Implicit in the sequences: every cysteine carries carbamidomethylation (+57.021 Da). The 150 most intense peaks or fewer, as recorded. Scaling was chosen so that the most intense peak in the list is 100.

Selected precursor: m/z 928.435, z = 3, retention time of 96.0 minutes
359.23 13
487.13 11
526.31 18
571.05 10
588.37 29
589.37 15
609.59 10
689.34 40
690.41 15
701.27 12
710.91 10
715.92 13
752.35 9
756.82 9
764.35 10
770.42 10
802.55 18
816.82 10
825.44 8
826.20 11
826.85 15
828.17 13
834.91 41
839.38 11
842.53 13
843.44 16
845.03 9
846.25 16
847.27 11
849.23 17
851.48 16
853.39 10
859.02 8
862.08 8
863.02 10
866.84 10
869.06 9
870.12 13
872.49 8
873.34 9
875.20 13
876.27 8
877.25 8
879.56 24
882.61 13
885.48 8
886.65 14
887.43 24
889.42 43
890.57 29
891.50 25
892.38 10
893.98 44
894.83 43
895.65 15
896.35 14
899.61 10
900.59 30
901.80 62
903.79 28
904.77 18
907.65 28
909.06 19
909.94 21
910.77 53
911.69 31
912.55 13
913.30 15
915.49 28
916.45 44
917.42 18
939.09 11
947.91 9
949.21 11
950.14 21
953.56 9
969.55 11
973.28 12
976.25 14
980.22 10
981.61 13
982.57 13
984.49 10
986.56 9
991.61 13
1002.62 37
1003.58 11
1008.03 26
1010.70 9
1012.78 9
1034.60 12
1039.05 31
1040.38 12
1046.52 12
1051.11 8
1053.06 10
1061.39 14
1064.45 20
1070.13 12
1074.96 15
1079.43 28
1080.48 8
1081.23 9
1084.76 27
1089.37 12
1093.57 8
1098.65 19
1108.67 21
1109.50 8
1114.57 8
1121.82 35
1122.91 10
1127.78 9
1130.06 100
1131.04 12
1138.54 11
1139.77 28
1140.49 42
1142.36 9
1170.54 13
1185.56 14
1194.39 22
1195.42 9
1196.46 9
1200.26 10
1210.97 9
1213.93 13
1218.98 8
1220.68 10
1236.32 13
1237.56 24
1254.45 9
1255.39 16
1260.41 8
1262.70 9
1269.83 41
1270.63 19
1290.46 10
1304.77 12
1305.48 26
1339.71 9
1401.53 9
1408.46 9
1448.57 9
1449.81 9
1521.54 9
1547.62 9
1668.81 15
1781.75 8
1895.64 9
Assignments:
| m/z | ion |
|---|---|
| 889.42 | y8 |
| 834.91 | b14 2+ |
| 1269.83 | b22 2+ |
| 689.34 | y6 or y12 2+ |
| 1002.62 | y9 |
| 1039.05 | b18-H2O 2+ |
| 890.57 | y8 13C |
| 588.37 | y5 |
| 1079.43 | b9 |
| 1194.39 | b10 |
| 1098.65 | b19 2+ or y10-NH3 |
| 802.55 | y7 |
| 589.37 | y5 13C |
| 1061.39 | b9-H2O |
| 359.23 | y3 |
| 991.61 | b17 2+ |
| 1003.58 | y9 13C |
| 764.35 | b6 |
| 947.91 | b16 2+ |
| 1262.70 | y11 |
| 1010.70 | y18 2+ |
| 1195.42 | b10 13C |
| 1521.54 | b13 |
| 1080.48 | b9 13C |
| 1781.75 | b15 |
| 1260.41 | b22-H2O 2+ |
| 872.49 | y8-NH3 |
Match: EYVEDQDAEDPDDFIISLTTQIAR, firm, 99%
Chemical formula: C120H183N29O47; Matched intensity: 21%; Backbone bonds with an ion: 11 of 23; Observed mass: 2782.283 Da

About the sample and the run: The protein sample was treated with trypsin for digestion. The method of fragmentation was CID. Fragment tolerance: 0.5 m/z.